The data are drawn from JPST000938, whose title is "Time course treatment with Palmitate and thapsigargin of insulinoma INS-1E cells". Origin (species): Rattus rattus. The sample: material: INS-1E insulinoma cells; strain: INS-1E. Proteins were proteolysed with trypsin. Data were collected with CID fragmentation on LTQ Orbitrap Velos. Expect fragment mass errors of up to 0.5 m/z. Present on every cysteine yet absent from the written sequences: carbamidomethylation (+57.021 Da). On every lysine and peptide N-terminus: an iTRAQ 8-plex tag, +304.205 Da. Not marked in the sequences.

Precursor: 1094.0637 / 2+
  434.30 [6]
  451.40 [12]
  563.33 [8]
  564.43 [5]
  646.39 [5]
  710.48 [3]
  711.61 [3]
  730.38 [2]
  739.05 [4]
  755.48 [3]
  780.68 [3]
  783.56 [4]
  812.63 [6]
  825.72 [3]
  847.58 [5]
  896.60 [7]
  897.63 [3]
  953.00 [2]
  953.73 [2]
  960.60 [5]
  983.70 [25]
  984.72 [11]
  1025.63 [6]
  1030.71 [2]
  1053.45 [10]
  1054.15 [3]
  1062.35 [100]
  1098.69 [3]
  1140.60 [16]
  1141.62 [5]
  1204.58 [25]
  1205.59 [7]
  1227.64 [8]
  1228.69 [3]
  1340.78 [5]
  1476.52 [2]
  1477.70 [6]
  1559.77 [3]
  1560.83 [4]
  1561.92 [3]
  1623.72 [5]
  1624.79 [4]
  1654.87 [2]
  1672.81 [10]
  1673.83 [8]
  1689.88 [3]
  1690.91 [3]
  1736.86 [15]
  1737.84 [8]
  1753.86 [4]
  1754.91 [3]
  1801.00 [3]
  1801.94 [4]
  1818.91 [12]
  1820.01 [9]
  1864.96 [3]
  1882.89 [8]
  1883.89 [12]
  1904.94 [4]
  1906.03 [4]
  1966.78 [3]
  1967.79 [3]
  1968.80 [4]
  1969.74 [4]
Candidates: {"EEM(+15.99)HLEDSANFIK": 0.99}
Modifications: oxidation on M3
Chemical formula: C81[13C]14H151N23[15N]2O31S
Mass error: -0.5 ppm
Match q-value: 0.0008
Precursor neutral mass: 2186.113 Da
Residues whose order the peaks leave open: A9-F11
Fragment annotation:
  434.30 [6] = ?
  451.40 [12] = y1
  563.33 [8] = b2
  564.43 [5] = y2
  646.39 [5] = ?
  710.48 [3] = b3
  711.61 [3] = ?
  730.38 [2] = ?
  739.05 [4] = ?
  755.48 [3] = ?
  780.68 [3] = ?
  783.56 [4] = ?
  812.63 [6] = ?
  825.72 [3] = ?
  847.58 [5] = b4
  896.60 [7] = y5
  897.63 [3] = y5 13C
  953.00 [2] = ?
  953.73 [2] = ?
  960.60 [5] = b5
  983.70 [25] = y6
  984.72 [11] = y6 13C
  1025.63 [6] = ?
  1030.71 [2] = ?
  1053.45 [10] = ?
  1054.15 [3] = ?
  1062.35 [100] = ?
  1098.69 [3] = y7
  1140.60 [16] = ?
  1141.62 [5] = ?
  1204.58 [25] = b7
  1205.59 [7] = b7 13C
  1227.64 [8] = y8
  1228.69 [3] = y8 13C
  1340.78 [5] = y9
  1476.52 [2] = ?
  1477.70 [6] = y10
  1559.77 [3] = ?
  1560.83 [4] = ?
  1561.92 [3] = ?
  1623.72 [5] = b11
  1624.79 [4] = ?
  1654.87 [2] = ?
  1672.81 [10] = ?
  1673.83 [8] = ?
  1689.88 [3] = ?
  1690.91 [3] = ?
  1736.86 [15] = b12
  1737.84 [8] = b12 13C
  1753.86 [4] = y12
  1754.91 [3] = y12 13C
  1801.00 [3] = ?
  1801.94 [4] = ?
  1818.91 [12] = ?
  1820.01 [9] = ?
  1864.96 [3] = ?
  1882.89 [8] = ?
  1883.89 [12] = ?
  1904.94 [4] = ?
  1906.03 [4] = ?
  1966.78 [3] = ?
  1967.79 [3] = ?
  1968.80 [4] = ?
  1969.74 [4] = ?